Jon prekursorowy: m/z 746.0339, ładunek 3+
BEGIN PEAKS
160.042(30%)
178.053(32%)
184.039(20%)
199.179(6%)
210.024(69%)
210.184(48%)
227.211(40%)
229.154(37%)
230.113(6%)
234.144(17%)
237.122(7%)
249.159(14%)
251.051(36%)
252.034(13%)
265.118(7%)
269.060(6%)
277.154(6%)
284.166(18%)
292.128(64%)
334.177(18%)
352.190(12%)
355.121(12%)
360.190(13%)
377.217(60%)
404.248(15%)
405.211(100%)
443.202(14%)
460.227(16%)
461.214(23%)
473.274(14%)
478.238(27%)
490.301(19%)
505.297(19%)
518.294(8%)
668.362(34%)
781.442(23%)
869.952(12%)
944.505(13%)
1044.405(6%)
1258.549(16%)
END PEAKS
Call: QENQDGRYSLTYIYTGLSK
Estimated probability: 90%
Runners-up: -
Modified residues: none | Elemental formula: C98H150N26O34 | Calculated mass: 2235.0808 Da | Protein: Zinc-alpha-2-glycoprotein (AZGP1, P25311) | Protein's organism: Homo sapiens | Measured neutral mass: 2235.080 Da | Peptide ends: one end was not made by the enzyme | Residues whose order the peaks leave open: Q1-T11, G16-L17, S18-K19
Ion assignments:
- 234.144: y2
- 404.248: y4
- 505.297: y5
- 668.362: y6
- 781.442: y7
- 944.505: y8
- 355.121: b3-NH3
- 230.113: a2

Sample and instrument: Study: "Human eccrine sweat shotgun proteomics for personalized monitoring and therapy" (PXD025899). Taxonomy: Homo sapiens. Experimental condition: run type: pooled QC. The proteins had been digested by trypsin. Spectra from Q Exactive Plus, fragmentation method HCD.